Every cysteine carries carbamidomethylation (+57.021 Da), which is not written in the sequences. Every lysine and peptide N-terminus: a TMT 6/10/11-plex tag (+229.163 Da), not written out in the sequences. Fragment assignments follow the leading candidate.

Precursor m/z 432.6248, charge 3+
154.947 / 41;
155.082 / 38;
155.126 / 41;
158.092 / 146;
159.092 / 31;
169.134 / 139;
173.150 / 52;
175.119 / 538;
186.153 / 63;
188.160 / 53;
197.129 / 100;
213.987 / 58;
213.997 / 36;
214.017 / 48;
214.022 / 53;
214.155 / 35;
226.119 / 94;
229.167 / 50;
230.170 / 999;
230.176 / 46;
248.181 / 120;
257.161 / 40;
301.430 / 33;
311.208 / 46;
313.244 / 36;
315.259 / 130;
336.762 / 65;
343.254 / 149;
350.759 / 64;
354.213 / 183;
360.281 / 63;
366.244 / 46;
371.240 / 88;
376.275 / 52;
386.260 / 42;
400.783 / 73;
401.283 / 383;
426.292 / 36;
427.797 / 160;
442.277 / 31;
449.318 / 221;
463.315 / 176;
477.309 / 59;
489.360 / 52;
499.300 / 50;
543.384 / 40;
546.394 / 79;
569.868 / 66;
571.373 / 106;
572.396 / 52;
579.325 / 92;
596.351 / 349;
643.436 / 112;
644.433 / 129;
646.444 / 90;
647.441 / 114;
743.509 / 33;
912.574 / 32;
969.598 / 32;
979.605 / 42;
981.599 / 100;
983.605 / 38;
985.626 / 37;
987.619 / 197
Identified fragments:
- 158.092: y_1-NH3+
- 175.119: y_1+
- 226.119: internal PGA
- 230.170: intact tag
- 257.161: y_2-NH3+
- 315.259: a_1+
- 343.254: b_1+
- 350.759: b_2++
- 354.213: y_3-NH3+
- 371.240: y_3+
- 427.797: b_4++
- 442.277: y_4+
- 463.315: b_5++
- 477.309: y_7++
- 499.300: y_5+
- 579.325: y_6-NH3+
- 596.351: y_6+
Hits:
  LKPGAPVR (very strong, 99%)
Molecular formula: C54[13C]8H108N14[15N]2O13; Calculated mass: 1294.8491 Da; Precursor error: +2.7 ppm; Explained intensity: 49%; Bond coverage: 6 of 7; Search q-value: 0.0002; From protein: Filamin-C (Flnc, Q8VHX6); Location: 263-270; Residues whose order the peaks leave open: P6-V7

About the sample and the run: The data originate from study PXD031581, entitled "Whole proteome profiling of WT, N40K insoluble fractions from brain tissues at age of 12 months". The sample analysed here came from Mus musculus. Sample conditions: run type: fraction series; material: hippocampus; time: 12 months of age; extract: RIPA-insoluble fraction (8 M urea, 2% SDS); tmt mix: wild type and N40K transgenic; fraction: 30. The protease used was trypsin. Spectra from Q Exactive HF, fragmentation method HCD.